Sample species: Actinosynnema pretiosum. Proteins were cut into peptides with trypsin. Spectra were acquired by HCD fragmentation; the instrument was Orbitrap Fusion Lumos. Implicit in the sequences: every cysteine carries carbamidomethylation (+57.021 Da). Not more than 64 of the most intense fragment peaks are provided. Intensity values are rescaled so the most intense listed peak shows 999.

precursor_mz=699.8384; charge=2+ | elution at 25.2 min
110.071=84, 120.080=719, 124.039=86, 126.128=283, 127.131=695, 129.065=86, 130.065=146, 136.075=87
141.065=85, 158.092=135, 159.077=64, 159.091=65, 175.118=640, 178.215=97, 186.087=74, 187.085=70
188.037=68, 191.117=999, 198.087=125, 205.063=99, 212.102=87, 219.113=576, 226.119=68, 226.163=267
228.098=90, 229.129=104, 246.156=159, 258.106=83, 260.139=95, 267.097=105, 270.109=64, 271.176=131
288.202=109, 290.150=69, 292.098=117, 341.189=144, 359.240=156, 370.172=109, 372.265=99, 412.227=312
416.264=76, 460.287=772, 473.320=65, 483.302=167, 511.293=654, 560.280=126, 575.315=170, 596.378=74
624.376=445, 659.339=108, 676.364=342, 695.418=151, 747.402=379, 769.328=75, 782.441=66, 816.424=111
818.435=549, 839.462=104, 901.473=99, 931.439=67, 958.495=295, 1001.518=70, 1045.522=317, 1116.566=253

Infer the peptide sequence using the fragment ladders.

The precursor, m/z 699.8384 with charge state 2+, has neutral mass 1397.662 Da.

y series, read from the C-terminus, beginning at water plus a proton (19.018):
y1 175.118: +156.100 = R
y2 288.202: +113.084 = L/I
y3 359.240: +71.038 = A
y4 460.287: +101.047 = T
y5 575.315: +115.028 = D
y6 676.364: +101.049 = T
y7 747.402: +71.038 = A
y8 818.435: +71.033 = A
Mass difference, last y ion to MH+: 580.23 = a gap (residues unknown)

Stepping through the b ions from the N-terminus, beginning from a proton (1.007):
b2 219.113: +218.106 = a gap that could be A + F
b3 290.150: +71.037 = A

The complement of y 818.435 lies 291.09 from b 290.150: a gap (residues unknown)

From these steps alone: <gap 218.106>A<gap 291.09>AATDTALR. I and L are not distinguished.

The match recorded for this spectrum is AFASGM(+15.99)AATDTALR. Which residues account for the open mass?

- AF: calculated 218.106, observed 218.106
- SGM(+15.99): calculated 291.089, observed 291.09
Calculated mass 1397.661 Da; observed 1397.662 Da.

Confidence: very high, 99%
Assignments: y1 (175.12), y2 (288.20), y3 (359.24), y4 (460.29), y5 (575.32), y6 (676.36), y7 (747.40), y8 (818.44), b2 (219.11), b3 (290.15), y1-NH3 (158.09), y2-NH3 (271.18), y6-NH3 (659.34), y9-CH4SO (901.47), y10-CH4SO (958.50), y11-CH4SO (1045.52), y12-CH4SO (1116.57), a2 (191.12), int(AS-H2O) (141.07), int(AS) (159.08), int(GM(+15.99)) (205.06), int(SGM(+15.99)) (292.10), immonium F (120.08)